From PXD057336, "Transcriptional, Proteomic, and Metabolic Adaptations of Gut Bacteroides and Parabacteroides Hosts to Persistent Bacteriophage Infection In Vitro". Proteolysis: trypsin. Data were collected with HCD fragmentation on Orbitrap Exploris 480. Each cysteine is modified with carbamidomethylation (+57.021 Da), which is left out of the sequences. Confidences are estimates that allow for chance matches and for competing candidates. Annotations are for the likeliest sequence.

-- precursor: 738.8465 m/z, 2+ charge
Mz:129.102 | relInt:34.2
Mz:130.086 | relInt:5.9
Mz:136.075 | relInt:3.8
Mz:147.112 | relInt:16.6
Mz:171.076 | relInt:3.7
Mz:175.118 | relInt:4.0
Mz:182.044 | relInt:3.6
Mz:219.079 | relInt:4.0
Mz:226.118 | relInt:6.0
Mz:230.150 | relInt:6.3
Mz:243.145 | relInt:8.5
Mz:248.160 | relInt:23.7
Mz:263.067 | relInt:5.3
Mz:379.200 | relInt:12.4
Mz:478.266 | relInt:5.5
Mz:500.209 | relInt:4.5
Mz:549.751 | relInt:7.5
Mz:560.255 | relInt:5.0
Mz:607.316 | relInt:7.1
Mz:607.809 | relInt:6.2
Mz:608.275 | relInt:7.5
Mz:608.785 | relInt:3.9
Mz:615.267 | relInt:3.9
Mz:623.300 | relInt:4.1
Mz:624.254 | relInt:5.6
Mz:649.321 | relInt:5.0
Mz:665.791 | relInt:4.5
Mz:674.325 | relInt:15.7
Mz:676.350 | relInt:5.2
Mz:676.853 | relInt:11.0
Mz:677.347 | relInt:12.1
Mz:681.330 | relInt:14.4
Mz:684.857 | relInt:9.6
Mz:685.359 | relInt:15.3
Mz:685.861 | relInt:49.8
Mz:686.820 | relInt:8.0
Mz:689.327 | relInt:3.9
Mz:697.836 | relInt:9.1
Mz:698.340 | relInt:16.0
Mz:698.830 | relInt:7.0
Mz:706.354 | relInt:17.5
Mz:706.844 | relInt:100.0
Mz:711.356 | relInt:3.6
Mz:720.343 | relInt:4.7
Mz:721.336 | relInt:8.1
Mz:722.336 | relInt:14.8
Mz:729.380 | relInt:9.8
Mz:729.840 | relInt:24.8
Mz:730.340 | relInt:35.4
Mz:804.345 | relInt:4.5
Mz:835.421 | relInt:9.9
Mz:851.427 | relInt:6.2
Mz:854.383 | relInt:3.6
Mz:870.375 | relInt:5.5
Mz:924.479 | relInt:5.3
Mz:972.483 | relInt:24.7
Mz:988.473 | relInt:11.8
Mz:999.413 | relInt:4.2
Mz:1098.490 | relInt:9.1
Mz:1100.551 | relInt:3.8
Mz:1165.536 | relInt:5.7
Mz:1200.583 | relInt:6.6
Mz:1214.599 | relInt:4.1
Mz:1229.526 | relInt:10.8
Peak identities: 147.112: y1; 248.160: y2; 379.200: y3; 478.266: y4; 607.316: y5; 722.336: y6; 835.421: y7; 972.483: y8; 1214.599: y10; 607.809: y10++; 681.330: y11++; 263.067: b2; 870.375: b7; 999.413: b8; 500.209: b8++; 1098.490: b9; 549.751: b9++; 1229.526: b10; 615.267: b10++; 665.791: b11++; 129.102: y1-H2O; 130.086: y1-NH3; 230.150: y2-H2O; 624.254: b5-H2O; 706.844: precursor-CH4SO++; 729.840: precursor-H2O++; 730.340: precursor-NH3++
Call: DM[Oxidation]NKHIDEVMTK
How sure: near certain, 99%
Chemical formula: C60H101N17O22S2
Precursor mass error: +2.4 ppm
Backbone bonds with an ion: 10 of 11
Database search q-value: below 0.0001
Species: Bacteroides intestinalis
Neutral mass: 1475.678 Da
Order not shown by the fragments: N3-K4